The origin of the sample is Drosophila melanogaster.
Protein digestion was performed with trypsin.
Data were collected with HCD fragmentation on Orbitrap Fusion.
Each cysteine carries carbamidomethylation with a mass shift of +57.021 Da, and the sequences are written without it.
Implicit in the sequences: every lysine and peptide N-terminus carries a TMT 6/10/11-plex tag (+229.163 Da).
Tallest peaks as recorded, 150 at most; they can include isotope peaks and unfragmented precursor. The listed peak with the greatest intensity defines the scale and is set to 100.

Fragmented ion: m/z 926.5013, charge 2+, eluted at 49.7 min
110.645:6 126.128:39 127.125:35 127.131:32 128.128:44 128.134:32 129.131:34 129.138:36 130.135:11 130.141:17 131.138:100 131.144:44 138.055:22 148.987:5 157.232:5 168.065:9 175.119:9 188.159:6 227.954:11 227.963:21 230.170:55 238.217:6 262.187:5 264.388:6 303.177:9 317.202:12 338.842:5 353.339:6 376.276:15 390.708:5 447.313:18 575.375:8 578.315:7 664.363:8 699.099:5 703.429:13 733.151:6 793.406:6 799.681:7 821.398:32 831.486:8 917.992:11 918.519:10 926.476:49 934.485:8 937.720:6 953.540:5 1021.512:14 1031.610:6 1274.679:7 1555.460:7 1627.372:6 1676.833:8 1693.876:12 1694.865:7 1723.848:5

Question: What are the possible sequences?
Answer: {"SFNNEISQQQAK": 0.99}

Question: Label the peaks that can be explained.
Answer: 126.128 is tag reporter, 127.125 is tag reporter, 127.131 is tag reporter, 128.128 is tag reporter, 128.134 is tag reporter, 129.131 is tag reporter, 129.138 is tag reporter, 130.135 is tag reporter, 130.141 is tag reporter, 131.138 is tag reporter, 131.144 is tag reporter, 230.170 is tag ion, 317.202 is b1, 376.276 is y1, 447.313 is y2, 575.375 is y3, 578.315 is b3, 703.429 is y4, 793.406 is a5, 821.398 is b5, 831.486 is y5, 917.992 is parent-NH3++, 918.519 is y6, 934.485 is b6, 1021.512 is b7, 1031.610 is y7, 1274.679 is y9

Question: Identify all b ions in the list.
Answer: b1, b3, b5, b6 and b7.